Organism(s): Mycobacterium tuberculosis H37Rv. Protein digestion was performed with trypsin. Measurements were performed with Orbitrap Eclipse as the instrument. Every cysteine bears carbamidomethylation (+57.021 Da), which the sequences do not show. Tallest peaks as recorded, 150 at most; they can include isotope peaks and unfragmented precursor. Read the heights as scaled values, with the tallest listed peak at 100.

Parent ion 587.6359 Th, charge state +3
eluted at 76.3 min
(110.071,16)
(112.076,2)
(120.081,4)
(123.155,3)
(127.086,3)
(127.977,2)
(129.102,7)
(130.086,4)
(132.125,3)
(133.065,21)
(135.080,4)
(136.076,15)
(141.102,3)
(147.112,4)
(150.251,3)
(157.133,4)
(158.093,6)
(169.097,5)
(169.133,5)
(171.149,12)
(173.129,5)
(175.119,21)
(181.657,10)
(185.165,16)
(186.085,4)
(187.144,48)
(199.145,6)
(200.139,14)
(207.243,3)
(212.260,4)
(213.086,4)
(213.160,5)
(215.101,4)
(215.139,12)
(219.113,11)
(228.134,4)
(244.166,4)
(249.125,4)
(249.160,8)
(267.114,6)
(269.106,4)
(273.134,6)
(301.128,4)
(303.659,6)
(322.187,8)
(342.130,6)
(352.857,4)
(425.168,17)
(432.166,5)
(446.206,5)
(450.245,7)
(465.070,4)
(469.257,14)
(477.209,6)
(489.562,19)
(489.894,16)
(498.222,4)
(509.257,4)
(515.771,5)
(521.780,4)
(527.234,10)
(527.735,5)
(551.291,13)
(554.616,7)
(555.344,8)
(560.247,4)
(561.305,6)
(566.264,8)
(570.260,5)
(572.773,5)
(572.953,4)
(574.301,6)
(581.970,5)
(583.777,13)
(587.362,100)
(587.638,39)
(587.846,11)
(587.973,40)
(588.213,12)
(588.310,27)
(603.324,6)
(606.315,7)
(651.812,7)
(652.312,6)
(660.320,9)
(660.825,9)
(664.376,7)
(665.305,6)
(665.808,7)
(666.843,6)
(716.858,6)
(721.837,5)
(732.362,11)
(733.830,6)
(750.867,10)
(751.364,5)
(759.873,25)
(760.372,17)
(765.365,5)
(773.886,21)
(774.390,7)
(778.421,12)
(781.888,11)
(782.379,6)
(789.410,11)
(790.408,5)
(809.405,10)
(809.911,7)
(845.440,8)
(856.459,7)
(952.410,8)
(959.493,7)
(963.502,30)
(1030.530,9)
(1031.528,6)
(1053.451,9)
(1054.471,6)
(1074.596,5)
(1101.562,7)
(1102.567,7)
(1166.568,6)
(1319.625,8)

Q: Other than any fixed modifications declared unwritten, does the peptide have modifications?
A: Yes, it is modified: dioxidation on W5.

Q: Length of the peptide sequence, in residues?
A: Residues: 15.

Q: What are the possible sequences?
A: TLNIW[+31.9898]AANLEANKDR (90%)

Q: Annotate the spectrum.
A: y1 at 175.119; y5 at 603.324; y6 at 732.362; y7 at 845.440; y8 at 959.493; y9 at 1030.530; y9^2 at 515.771; y10 at 1101.562; y10^2 at 551.291; y11 at 1319.625; y11^2 at 660.320; y12^2 at 716.858; y13^2 at 773.886; b2 at 215.139; y1-NH3 at 158.093; y11-NH3^2 at 651.812; y13-NH3^2 at 765.365; a2 at 187.144; p-NH3^3 at 581.970; p^3 at 587.638; int(NIW[+31.9898]) at 446.206; p^3 13C at 587.973; p^3 13C2 at 588.310; y11-NH3^2 13C at 652.312; y11^2 13C at 660.825; y13^2 13C at 774.390; y9 13C at 1031.528; y10 13C at 1102.567

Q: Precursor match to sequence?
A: The expected m/z is 587.6357, making the error +0.3 ppm.